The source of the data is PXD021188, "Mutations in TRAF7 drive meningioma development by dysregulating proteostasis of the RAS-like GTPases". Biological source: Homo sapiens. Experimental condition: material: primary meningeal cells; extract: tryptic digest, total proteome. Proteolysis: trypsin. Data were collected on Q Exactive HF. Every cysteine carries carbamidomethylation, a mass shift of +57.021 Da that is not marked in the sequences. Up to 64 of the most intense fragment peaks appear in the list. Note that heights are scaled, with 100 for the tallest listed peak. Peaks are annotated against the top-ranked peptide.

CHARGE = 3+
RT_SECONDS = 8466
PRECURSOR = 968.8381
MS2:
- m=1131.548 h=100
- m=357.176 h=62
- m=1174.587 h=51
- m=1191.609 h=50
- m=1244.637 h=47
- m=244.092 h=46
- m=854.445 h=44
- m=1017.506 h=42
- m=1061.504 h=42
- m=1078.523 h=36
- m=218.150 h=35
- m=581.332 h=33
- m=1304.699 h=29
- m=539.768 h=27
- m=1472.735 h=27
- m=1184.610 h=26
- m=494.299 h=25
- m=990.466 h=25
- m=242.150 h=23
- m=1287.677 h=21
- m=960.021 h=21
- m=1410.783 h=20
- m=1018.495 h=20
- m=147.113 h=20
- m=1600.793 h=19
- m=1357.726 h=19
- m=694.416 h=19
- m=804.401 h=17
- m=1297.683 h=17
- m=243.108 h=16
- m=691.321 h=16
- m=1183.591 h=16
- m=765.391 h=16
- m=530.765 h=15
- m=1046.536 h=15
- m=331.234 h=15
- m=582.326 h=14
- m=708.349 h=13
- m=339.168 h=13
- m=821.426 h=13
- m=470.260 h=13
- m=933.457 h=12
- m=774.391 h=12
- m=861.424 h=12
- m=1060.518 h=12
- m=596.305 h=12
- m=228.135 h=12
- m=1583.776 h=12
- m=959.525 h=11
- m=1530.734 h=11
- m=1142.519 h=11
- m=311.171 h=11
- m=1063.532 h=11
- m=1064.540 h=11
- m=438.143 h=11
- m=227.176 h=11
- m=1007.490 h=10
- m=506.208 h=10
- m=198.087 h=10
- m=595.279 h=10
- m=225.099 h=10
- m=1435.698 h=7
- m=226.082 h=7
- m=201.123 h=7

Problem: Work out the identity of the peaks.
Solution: 147.113 = y1, 218.150 = y2, 331.234 = y3, 494.299 = y4, 581.332 = y5, 694.416 = y6, 854.445 = y7, 1017.506 = y8, 1131.548 = y9, 1244.637 = y10, 1357.726 = y11, 1472.735 = y12, 1600.793 = y13, 243.108 = b2, 708.349 = b6, 821.426 = b7, 1007.490 = b9, 1078.523 = b10, 539.768 = b10^2, 1191.609 = b11, 596.305 = b11^2, 1304.699 = b12, 774.391 = b14^2, 201.123 = y2-NH3, 1583.776 = y13-NH3, 225.099 = b2-H2O, 226.082 = b2-NH3, 339.168 = b3-NH3, 691.321 = b6-NH3, 804.401 = b7-NH3, 861.424 = b8-NH3, 990.466 = b9-NH3, 1060.518 = b10-H2O, 1061.504 = b10-NH3, 530.765 = b10-H2O^2, 1174.587 = b11-NH3, 1287.677 = b12-NH3, 1530.734 = b14-NH3, 765.391 = b14-H2O^2, 227.176 = internal LI, 228.135 = internal NI, 242.150 = internal IQ, 244.092 = internal QD, 357.176 = internal IQD, 438.143 = internal NYC, 470.260 = internal LIQD

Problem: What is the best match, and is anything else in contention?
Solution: QNIQSHLGEALIQDLINYCLSYIAK (0.99)

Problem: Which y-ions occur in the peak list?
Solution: y1, y2, y3, y4, y5, y6, y7, y8, y9, y10, y11, y12 and y13.

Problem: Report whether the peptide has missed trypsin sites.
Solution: None.

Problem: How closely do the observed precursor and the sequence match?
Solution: The deviation from the calculated m/z of 968.8357 is +2.5 ppm.